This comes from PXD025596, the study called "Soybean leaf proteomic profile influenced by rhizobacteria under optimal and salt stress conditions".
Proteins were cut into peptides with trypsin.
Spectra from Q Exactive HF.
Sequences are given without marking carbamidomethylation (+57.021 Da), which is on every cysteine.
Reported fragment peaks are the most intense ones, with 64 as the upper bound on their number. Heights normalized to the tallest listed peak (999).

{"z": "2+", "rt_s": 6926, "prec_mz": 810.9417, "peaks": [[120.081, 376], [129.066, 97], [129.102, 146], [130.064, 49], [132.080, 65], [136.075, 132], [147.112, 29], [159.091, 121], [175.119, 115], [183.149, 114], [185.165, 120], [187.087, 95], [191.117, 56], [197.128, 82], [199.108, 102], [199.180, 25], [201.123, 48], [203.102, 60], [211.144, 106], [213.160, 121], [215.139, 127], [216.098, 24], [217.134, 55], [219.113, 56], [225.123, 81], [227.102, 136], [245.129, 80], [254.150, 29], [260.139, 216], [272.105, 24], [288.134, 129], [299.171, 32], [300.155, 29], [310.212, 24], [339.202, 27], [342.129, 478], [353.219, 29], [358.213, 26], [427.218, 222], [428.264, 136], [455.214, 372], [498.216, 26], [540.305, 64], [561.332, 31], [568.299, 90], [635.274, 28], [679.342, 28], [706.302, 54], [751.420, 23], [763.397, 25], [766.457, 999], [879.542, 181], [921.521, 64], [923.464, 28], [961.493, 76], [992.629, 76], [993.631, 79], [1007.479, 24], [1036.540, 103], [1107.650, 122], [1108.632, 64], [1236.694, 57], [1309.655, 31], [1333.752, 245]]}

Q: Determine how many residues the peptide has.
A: The peptide has 14 residues.

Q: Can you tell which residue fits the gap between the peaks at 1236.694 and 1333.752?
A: Observed 97.058, residue mass 97.053, matched to proline (P).

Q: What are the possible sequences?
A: TWPEDIIPLQPVGR 99%

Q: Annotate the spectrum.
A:
y7	766.457
int PED	342.129
int PEDI	455.214
y12	1333.752
a2	260.139
y8	879.542
y4	428.264
b2	288.134
y10	1107.650
imm(W)	159.091
y1	175.119
int PEDII	568.299
y9 13C	993.631
y9	992.629
y11	1236.694
int PVG	254.150
int PLQ	339.202
y13-H2O^2	751.420

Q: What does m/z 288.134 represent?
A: The ion b2 accounts for m/z 288.134: the first 2 residues (TW), charge 1+.

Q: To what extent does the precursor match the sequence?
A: Calculated m/z: 810.9408; error: +1.1 ppm.